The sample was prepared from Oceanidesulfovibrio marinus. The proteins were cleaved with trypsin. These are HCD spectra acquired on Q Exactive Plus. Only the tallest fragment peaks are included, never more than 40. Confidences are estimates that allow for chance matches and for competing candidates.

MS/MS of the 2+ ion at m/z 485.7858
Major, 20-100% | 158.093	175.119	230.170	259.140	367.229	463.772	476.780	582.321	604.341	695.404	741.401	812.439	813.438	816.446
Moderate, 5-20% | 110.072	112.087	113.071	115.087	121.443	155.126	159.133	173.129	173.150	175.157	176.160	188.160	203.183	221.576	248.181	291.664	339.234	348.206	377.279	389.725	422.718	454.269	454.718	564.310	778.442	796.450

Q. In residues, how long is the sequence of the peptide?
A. Peptide length = 7 residues.

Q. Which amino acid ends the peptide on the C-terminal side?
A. That is arginine (R).

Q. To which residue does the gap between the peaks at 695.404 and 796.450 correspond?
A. Spacing 101.046 -> threonine (T), residue mass 101.048.

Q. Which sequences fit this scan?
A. (tmt)-HGGTLTR - 0.90

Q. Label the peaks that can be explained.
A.
H immonium	110.07
R-NH3 immonium	112.09
y1-NH3	158.09
y1	175.12
tag ion	230.17
y2-NH3	259.14
b4^2	291.66
a1	339.23
b5^2	348.21
b1	367.23
b6-H2O^2	389.73
p-H2O^2	476.78
b4-H2O	564.31
b4	582.32
y6	604.34
b5	695.40
b6-H2O	778.44
b6	796.45